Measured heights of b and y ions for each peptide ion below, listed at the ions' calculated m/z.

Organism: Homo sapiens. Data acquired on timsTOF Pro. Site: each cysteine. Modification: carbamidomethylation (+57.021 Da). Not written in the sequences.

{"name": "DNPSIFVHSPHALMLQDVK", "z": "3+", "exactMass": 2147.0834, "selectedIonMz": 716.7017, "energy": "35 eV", "peakList": [[327.1299, 54, "b3"], [361.2082, 43, "y3"], [414.1619, 98, "b4"], [489.2668, 56, "y4"], [527.2460, 60, "b5"], [527.7893, 100, "y9²⁺"], [576.3157, 75, "y10²⁺"], [616.2964, 63, "b11²⁺"], [619.8317, 87, "y11²⁺"], [688.3612, 60, "y12²⁺"], [708.3569, 64, "b13²⁺"], [733.3913, 56, "y6"], [737.8954, 60, "y13²⁺"], [811.4296, 60, "y14²⁺"], [867.9716, 50, "y15²⁺"], [911.4876, 64, "y16²⁺"], [917.5125, 36, "y8"], [951.9620, 73, "b17²⁺"], [960.0140, 68, "y17²⁺"], [1151.6241, 81, "y10"], [1238.6561, 50, "y11"]]}

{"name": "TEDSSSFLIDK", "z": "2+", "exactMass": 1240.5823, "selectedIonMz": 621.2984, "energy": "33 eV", "peakList": [[231.0975, 66, "b2"], [346.1245, 50, "b3"], [375.2238, 56, "y3"], [488.3079, 19, "y4"], [635.3763, 19, "y5"], [722.4083, 41, "y6"], [809.4404, 88, "y7"], [867.3730, 64, "b8"], [896.4724, 57, "y8"], [1011.4993, 100, "y9"], [1140.5419, 40, "y10"]]}

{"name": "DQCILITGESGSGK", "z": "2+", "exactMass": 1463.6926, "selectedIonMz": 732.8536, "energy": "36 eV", "peakList": [[244.0928, 44, "b2"], [348.1878, 38, "y4"], [404.1234, 69, "b3"], [435.2198, 30, "y5"], [517.2075, 39, "b4"], [564.2624, 27, "y6"], [621.2839, 86, "y7"], [630.2916, 100, "b5"], [722.3315, 80, "y8"], [835.4156, 74, "y9"], [844.4233, 37, "b7"], [948.4996, 95, "y10"], [1061.5837, 21, "y11"], [1221.6144, 16, "y12"]]}

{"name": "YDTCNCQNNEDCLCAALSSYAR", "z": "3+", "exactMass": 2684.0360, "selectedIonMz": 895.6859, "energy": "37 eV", "peakList": [[409.2194, 37, "y3"], [496.2514, 51, "y4"], [540.1759, 90, "b4"], [583.2834, 59, "y5"], [693.8107, 36, "y12²⁺"], [696.3675, 67, "y6"], [758.3320, 100, "y13²⁺"], [767.4046, 64, "y7"], [814.2495, 47, "b6"], [838.4418, 59, "y8"], [942.3080, 31, "b7"], [998.4724, 95, "y9"], [1016.4195, 48, "y17²⁺"], [1073.4409, 8, "y18²⁺"], [1111.5564, 52, "y10"], [1170.3939, 87, "b9"], [1261.4937, 52, "y21²⁺"], [1299.4365, 23, "b10"], [1414.4634, 39, "b11"]]}

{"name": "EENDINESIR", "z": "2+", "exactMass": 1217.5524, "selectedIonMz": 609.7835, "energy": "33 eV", "peakList": [[488.1623, 75, "b4"], [504.2776, 59, "y4"], [618.3206, 52, "y5"], [731.4046, 80, "y6"], [846.4316, 55, "y7"], [960.4745, 100, "y8"]]}

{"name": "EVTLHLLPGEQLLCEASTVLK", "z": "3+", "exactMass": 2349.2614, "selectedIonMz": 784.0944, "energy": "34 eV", "peakList": [[359.2653, 36, "y3"], [510.7733, 35, "y9²⁺"], [547.3450, 39, "y5"], [609.3299, 62, "b11²⁺"], [618.3821, 45, "y6"], [665.8719, 100, "b12²⁺"], [693.3930, 33, "b6"], [722.4139, 51, "b13²⁺"], [724.3767, 25, "y13²⁺"], [747.4247, 20, "y7"], [772.9031, 28, "y14²⁺"], [806.4771, 30, "b7"], [907.4553, 38, "y8"], [960.5513, 5, "b9"], [1020.5394, 32, "y9"], [1089.5939, 15, "b10"], [1133.6234, 20, "y10"], [1217.6525, 43, "b11"]]}

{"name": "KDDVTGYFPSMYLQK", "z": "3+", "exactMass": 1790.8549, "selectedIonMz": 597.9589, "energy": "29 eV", "peakList": [[433.7257, 99, "y7²⁺"], [458.2245, 26, "b4"], [616.2937, 78, "b6"], [617.3022, 100, "y10²⁺"], [769.3913, 78, "y6"], [779.3570, 42, "b7"], [866.4440, 62, "y7"], [926.4254, 76, "b8"]]}

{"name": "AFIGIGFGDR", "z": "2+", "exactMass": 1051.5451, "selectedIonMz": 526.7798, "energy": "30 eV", "peakList": [[389.2183, 18, "b4"], [494.2358, 16, "y4"], [551.2573, 31, "y5"], [664.3413, 33, "y6"], [721.3628, 100, "y7"], [834.4468, 28, "y8"]]}

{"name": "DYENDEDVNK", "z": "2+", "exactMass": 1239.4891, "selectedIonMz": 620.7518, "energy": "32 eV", "peakList": [[261.1557, 66, "y2"], [360.2242, 27, "y3"], [408.1401, 41, "b3"], [475.2511, 68, "y4"], [522.1830, 100, "b4"], [604.2937, 22, "y5"], [637.2100, 34, "b5"], [719.3206, 45, "y6"], [766.2526, 25, "b6"], [833.3635, 69, "y7"], [962.4061, 30, "y8"]]}